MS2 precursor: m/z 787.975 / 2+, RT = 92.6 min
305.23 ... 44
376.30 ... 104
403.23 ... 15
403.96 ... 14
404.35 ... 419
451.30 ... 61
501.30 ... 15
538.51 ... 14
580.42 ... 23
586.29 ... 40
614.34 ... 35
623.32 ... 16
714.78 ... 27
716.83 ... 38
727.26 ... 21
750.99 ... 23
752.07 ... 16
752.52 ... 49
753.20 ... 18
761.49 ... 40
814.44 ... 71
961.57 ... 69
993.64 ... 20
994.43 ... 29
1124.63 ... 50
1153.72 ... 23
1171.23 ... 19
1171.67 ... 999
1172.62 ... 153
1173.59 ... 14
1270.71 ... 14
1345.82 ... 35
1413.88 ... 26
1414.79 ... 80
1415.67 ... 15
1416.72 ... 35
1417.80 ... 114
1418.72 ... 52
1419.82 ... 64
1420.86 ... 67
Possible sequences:
- (+304.21)-VPLFSFEK(+304.21), 0.99
Mods: a TMTpro tag on the N-terminus and a TMTpro tag on K8 | Chemical formula: C64[13C]14H121N11[15N]4O18 | Cleavages seen: 6 of 7 | Measured neutral mass: 1573.935 Da | Residues the ladder does not order: S5-F6
Peak annotations: {"1171.67": "y7", "404.35": "b1", "1172.62": "y7 isotope", "376.30": "a1", "814.44": "y4", "961.57": "y5", "451.30": "y1", "1124.63": "b7", "761.49": "b4", "614.34": "b3", "1153.72": "y7-H2O", "580.42": "y2", "501.30": "b2"}

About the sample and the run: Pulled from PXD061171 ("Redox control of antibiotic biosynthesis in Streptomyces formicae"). Biological source: Streptomyces formicae. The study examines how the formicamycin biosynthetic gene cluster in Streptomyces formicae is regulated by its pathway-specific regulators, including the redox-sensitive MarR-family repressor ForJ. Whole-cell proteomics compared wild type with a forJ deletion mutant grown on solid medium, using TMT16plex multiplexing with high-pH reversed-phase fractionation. Sample conditions: material: whole-cell biomass; medium: SFM agar; time: 5 days growth. Digestion protease: trypsin. Instrument and fragmentation method: Orbitrap Eclipse, CID. Fragment tolerance: 0.5 m/z.